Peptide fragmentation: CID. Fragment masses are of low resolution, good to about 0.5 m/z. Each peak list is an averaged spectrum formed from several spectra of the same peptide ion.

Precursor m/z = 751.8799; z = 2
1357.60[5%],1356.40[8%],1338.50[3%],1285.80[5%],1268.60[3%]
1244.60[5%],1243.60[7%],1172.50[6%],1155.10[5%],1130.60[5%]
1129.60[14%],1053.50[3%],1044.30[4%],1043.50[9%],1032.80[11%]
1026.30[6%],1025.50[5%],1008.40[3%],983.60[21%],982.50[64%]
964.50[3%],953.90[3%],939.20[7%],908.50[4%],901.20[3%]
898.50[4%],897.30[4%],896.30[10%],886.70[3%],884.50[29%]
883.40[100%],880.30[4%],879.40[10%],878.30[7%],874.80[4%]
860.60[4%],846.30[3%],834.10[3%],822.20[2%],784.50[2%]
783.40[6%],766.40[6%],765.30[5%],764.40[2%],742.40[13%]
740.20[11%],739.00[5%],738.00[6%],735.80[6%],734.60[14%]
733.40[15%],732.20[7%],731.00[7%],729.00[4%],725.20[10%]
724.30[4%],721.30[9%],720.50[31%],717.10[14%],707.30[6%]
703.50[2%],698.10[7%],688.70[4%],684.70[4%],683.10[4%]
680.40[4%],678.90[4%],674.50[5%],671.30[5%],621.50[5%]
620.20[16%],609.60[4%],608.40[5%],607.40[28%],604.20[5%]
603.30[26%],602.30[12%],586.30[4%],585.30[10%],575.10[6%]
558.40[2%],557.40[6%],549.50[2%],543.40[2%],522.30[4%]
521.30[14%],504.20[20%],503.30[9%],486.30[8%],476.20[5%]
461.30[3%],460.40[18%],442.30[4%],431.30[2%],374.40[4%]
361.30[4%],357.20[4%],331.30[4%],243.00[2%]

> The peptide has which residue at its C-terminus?
Residue: lysine (K).

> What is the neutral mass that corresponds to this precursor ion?
It is 1501.745 Da, since (m/z − 1.00728) × 2 gives that value.

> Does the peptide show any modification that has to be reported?
None to report.

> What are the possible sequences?
SGDNFVYLFELAK
Match probability: 99%

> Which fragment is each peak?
{"331.30": "y3", "357.20": "b4-NH3", "460.40": "y4", "461.30": "y4 iso1", "503.30": "b5-H2O", "504.20": "b5-NH3", "521.30": "b5", "522.30": "b5 iso1", "602.30": "b6-H2O", "603.30": "b6-NH3", "604.20": "b6-NH3 iso1", "607.40": "y5", "608.40": "y5 iso1", "620.20": "b6", "720.50": "y6", "765.30": "b7-H2O", "783.40": "b7", "784.50": "b7 iso1", "878.30": "b8-H2O", "879.40": "b8-NH3", "880.30": "b8-NH3 iso1", "883.40": "y7", "884.50": "y7 iso1", "896.30": "b8", "897.30": "b8 iso1", "964.50": "y8-H2O", "982.50": "y8", "983.60": "y8 iso1", "1025.50": "b9-H2O", "1043.50": "b9", "1044.30": "b9 iso1", "1129.60": "y9", "1130.60": "y9 iso1", "1172.50": "b10", "1243.60": "y10", "1244.60": "y10 iso1", "1268.60": "b11-NH3", "1285.80": "b11"}

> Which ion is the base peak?
The peak at m/z 883.40 comes from y7, that is, the last 7 residues (YLFELAK), charge 1+.

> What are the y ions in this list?
y3, y4, y5, y6, y7, y8, y9 and y10.

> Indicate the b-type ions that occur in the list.
b5, b6, b7, b8, b9, b10 and b11.

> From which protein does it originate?
Glutathione-specific gamma-glutamylcyclotransferase (SPBC31F10.03, P87305), residues 162 to 174.